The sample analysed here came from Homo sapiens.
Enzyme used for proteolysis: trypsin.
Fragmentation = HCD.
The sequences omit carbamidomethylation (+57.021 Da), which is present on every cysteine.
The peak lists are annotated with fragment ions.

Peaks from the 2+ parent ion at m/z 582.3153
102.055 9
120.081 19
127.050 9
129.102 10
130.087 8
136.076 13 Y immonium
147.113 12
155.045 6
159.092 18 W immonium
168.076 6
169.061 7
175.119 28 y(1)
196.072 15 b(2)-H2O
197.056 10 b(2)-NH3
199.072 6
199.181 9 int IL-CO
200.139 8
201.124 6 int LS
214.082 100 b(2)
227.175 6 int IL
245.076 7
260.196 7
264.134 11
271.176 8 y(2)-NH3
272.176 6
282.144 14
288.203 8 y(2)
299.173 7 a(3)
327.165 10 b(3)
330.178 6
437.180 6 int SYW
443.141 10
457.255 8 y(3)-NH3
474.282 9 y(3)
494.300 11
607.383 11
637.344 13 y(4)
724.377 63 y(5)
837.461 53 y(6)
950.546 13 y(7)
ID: [Acetyl]-GNILSYWIR 99%
Precursor mass error: +2.2 ppm; Backbone bonds with an ion: 7 of 8; Protein: Transmembrane protein 126A (TMEM126A, Q9H061); Species: Homo sapiens